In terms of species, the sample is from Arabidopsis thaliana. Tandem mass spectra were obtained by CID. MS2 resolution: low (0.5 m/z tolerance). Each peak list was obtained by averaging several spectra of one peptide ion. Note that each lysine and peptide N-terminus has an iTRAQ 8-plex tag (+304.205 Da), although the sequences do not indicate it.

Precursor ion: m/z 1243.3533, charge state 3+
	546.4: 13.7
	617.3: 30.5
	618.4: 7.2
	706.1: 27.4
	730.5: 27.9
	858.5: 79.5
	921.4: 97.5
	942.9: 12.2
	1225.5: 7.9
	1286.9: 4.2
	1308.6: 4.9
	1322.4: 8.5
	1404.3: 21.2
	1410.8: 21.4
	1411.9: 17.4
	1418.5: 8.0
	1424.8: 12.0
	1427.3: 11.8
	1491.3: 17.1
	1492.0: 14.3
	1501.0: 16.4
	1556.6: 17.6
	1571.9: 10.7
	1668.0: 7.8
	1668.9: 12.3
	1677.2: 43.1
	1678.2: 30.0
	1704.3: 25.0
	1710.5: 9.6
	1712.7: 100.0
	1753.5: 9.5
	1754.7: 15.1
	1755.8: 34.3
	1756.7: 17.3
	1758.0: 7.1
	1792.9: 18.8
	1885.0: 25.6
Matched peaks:
546.4 → b3
617.3 → b4
618.4 → b4 13C
706.1 → y10++
730.5 → b5
858.5 → b6
921.4 → y8
942.9 → y14++
1286.9 → y21-NH3++
1404.3 → b22++
1410.8 → y10
1411.9 → y10 13C
1424.8 → b12
1491.3 → y25-NH3++ or y25-H2O++
1501.0 → b24-H2O++
1556.6 → y26++
1571.9 → b13
1668.0 → y29-H2O++
1668.9 → b27++ or y29-NH3++
1677.2 → y29++
1885.0 → y14
Sequence: AGLALQPIATALFANSPFTEGKPNGFLSMR - 90%
Elemental formula: C156[13C]14H271N43[15N]2O46S; Theoretical neutral mass: 3727.0381 Da; Backbone bonds with an ion: 10 of 29; Protein: Glutamate--cysteine ligase, chloroplastic (GSH1, P46309); Location: 271-300; Order not fixed by the main ion series: G2-L3, P7-L12, A14-S16, P17-E20, G21-K22, P23-R30